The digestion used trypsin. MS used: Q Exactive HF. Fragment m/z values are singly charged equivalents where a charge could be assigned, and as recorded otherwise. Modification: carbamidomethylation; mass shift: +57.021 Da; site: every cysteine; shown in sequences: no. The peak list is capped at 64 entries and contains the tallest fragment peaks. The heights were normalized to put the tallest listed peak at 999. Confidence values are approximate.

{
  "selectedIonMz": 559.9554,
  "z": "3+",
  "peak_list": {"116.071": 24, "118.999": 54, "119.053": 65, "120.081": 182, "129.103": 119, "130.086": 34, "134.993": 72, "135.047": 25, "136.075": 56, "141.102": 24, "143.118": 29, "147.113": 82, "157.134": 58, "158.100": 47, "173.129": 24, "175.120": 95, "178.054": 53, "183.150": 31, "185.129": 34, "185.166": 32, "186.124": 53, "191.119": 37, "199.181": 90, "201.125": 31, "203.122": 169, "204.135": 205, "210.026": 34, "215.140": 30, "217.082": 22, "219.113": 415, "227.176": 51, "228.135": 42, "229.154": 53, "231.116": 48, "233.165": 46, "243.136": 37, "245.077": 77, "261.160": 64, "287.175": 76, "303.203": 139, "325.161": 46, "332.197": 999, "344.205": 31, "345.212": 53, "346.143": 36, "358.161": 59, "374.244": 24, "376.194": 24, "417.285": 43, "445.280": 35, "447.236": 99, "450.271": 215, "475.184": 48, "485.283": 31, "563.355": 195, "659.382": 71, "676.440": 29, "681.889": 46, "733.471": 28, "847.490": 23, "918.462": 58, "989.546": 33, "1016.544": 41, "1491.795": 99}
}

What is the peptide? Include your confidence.
MVDELENNGLIFVGK
Match confidence: 99%
Close rivals: -

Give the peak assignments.
y1 +K at 147.11; y2 +G at 204.14; y3 +V at 303.20; y4 +F at 450.27; y5 +I at 563.36; y6 +L at 676.44; b2 +MV at 231.12; b3 +D at 346.14; b4 +E at 475.18; y1-H2O at 129.10; y1-NH3 at 130.09; y2-H2O at 186.12; a2 at 203.12; internal DEL at 358.16; internal LIF at 374.24; imm(F) at 120.08

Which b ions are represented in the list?
b2, b3 and b4.